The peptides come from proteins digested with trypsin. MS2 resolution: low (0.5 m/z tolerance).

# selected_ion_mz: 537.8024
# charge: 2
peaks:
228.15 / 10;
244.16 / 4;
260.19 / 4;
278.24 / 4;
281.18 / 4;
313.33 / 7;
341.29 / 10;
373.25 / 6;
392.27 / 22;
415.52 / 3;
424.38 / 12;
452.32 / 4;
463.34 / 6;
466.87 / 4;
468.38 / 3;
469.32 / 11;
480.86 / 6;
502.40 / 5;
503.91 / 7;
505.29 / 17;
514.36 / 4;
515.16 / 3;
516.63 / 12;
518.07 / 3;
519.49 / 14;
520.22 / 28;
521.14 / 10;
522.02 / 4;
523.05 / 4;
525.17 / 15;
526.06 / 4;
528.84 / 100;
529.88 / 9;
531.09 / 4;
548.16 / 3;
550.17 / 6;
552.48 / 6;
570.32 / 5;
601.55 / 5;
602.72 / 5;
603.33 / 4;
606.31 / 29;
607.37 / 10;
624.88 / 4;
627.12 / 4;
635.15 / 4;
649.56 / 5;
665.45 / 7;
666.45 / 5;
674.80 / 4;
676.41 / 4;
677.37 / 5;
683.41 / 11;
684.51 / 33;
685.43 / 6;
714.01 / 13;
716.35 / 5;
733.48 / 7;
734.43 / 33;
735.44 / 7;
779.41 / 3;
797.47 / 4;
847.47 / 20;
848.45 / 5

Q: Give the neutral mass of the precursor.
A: From (m/z − 1.00728) × 2 we get 1073.590 Da.

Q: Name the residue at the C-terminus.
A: It is lysine (K).

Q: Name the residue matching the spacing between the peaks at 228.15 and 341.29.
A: A difference of 113.14 is observed; it matches leucine or isoleucine (L/I), residue mass 113.08.

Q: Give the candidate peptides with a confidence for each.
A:
1. GGILQTLNMK | 99%

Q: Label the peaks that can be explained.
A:
228.15 → b3+
260.19 → y2-H2O+
278.24 → y2+
313.33 → a4+
341.29 → b4+
392.27 → y3+
424.38 → y7++
452.32 → b5-NH3+
469.32 → b5+
505.29 → y4+
528.84 → precursor-H2O++
570.32 → b6+
606.31 → y5+
607.37 → y5+ isotope
665.45 → b7-H2O+
683.41 → b7+
716.35 → y6-H2O+
734.43 → y6+
735.44 → y6+ isotope
779.41 → b8-H2O+
797.47 → b8+
847.47 → y7+
848.45 → y7+ isotope

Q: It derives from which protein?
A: Isocitrate dehydrogenase [NAD] subunit, mitochondrial (CGI_10026892, K1QVI0), residues 339 to 348; the same sequence is also encoded elsewhere (other genes: 2).

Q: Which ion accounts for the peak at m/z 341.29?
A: m/z 341.29 is identified as b4+, representing the first 4 residues (GGIL), charge 1+.